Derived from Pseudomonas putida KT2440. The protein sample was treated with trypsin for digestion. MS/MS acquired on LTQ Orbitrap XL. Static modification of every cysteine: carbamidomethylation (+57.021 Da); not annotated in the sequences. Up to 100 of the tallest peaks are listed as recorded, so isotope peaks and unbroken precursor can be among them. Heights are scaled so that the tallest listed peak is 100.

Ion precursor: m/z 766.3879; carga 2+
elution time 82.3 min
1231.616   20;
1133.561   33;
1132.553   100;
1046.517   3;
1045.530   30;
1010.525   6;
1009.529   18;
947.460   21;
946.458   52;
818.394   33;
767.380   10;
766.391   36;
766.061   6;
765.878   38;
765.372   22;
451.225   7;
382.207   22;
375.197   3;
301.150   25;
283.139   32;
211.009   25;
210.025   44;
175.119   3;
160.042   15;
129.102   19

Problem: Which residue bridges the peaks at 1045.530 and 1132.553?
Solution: The step is 87.023; serine (S) has residue mass 87.032 and matches it.

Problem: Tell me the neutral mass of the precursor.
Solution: Neutral mass: 1530.761 Da; formula: (m/z − 1.00728) × 2.

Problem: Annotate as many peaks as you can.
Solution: 175.12 -> y1 +R, 375.20 -> y3 +AE, 818.39 -> y7, 946.46 -> y8 +Q, 1045.53 -> y9 +V, 1132.55 -> y10 +S, 1231.62 -> y11 +V, 301.15 -> b4, 283.14 -> b4-H2O, 382.21 -> b5-H2O, 766.39 -> parent^2+, 947.46 -> y8 isotope, 1133.56 -> y10 isotope

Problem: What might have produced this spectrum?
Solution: AAGTVSVQSNIEAER
Probability: 0.99

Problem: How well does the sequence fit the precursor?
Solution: Calculation gives m/z 766.3892, hence an error of -1.7 ppm.

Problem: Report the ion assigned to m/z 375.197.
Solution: m/z 375.197, ion y3, the last 3 residues (AER), charge 1+.

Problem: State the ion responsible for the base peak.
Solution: The identity of the m/z 1132.553 peak is y10: the last 10 residues (SVQSNIEAER), charge 1+.